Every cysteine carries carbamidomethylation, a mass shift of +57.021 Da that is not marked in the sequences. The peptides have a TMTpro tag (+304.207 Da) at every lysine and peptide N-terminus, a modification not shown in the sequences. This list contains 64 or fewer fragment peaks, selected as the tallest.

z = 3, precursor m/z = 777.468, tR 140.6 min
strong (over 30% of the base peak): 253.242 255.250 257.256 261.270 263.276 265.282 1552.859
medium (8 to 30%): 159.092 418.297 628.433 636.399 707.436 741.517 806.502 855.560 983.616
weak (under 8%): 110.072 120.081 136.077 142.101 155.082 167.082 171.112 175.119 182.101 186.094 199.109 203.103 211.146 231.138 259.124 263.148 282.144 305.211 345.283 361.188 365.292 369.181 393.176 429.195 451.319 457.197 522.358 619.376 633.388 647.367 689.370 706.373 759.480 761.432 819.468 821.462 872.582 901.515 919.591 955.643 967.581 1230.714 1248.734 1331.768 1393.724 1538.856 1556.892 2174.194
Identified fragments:
- y1, 451.319
- y2, 522.358
- y3, 636.399
- y4, 707.436
- y5, 806.502
- y6, 919.591
- b1, 418.297
- b3, 628.433
- b4, 741.517
- b5, 855.560
- b6, 983.616
- y3-NH3, 619.376
- cleaved tag, 305.211
Candidates:
1. LPILNQPTTEIVANAK (0.99)
Theoretical neutral mass: 2329.3866 Da | Share of listed intensity explained: 20% | Bond coverage: 11 of 15 | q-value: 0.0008 | Source protein: Perilipin (Plin2, G3IKA3) | Location: 94-109 | Protein's organism: Cricetulus griseus | Neutral mass: 2329.382 Da

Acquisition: Sample origin: Cricetulus griseus. Sample details: run type: fraction series; strain: CHO-K1 GS; material: cells; extract: tryptic peptides, high pH reversed-phase fraction; fraction: fraction 4. The protease here was trypsin. The mass spectrometer used for acquisition was timsTOF Pro.